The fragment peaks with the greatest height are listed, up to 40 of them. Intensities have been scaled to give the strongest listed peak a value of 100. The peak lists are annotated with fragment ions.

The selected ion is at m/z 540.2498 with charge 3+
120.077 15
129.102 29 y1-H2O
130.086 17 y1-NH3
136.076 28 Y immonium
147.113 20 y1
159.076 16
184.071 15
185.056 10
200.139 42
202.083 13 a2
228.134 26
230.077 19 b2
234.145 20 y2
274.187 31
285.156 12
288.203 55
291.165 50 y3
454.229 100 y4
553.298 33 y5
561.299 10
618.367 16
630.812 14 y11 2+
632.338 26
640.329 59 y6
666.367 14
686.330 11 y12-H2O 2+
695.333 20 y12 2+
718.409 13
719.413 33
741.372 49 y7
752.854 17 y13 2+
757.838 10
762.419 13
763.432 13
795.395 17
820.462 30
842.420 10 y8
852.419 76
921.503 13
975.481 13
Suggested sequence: NDEDRFTTSVYGSK
Assignment confidence: confident, 99%
Error: +0.3 ppm; Share of listed intensity explained: 50%; Cleavages seen: 11 of 13; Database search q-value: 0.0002; Source protein: Glutamate decarboxylase (SMACR_12755, A0A8S8ZNC3); Location: 34-47; Organism: Sordaria macrospora; Neutral mass: 1617.728 Da; Order not fixed by the main ion series: D4-F6

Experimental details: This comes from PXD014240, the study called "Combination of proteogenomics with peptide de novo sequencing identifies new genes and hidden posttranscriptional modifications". Taxon: Sordaria macrospora. The sample: strain: R19027 (wild type); genotype: wild type; genome: PRJNA391581; material: mycelium; time: 7 days; medium: BMM liquid medium; method: trypsin digestion, pH 8. The proteins were cleaved with trypsin.